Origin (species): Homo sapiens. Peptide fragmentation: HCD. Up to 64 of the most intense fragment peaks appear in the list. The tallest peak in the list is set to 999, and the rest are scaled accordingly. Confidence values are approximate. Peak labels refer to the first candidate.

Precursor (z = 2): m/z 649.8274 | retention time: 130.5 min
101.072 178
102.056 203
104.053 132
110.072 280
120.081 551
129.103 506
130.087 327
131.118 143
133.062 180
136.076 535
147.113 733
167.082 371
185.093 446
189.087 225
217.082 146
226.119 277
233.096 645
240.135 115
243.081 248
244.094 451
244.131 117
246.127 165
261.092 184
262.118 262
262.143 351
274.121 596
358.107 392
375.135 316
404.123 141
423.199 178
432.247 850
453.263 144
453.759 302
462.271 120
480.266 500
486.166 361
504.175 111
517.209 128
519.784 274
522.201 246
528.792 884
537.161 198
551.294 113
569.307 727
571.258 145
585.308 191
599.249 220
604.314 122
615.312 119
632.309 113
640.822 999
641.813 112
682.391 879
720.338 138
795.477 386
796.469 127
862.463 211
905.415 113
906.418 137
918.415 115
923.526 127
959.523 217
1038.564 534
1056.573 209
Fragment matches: 147.11 [y1 +K], 262.14 [y2 +D], 432.25 [y4 +GL], 569.31 [y5 +H], 682.39 [y6 +L], 795.48 [y7 +I], 923.53 [y8 +Q], 462.27 [y8^2], 1038.56 [y9 +D], 519.78 [y9^2], 585.31 [y10^2 +M], 261.09 [b2 +EM], 504.18 [b4 +DQ], 129.10 [y1-H2O], 130.09 [y1-NH3], 244.13 [y2-H2O], 551.29 [y5-H2O], 453.26 [y8-H2O^2], 453.76 [y8-NH3^2], 243.08 [b2-H2O], 358.11 [b3-H2O], 486.17 [b4-H2O], 599.25 [b5-H2O], 906.42 [b8-H2O], 102.06 [a1], 233.10 [a2], 640.82 [prec-H2O^2], 244.09 [internal-DQ], 375.14 [internal-MDQ], 423.20 [internal-HGLD], 101.07 [imm. Q], 104.05 [imm. M], 110.07 [imm. H]
Assignment: EMDQILHGLDK 99%
Modified residues: none; Chemical formula: C55H91N15O19S; Error: +5.1 ppm; Matched intensity: 60%; Backbone bonds with an ion: 9 of 10; Protein's organism: Homo sapiens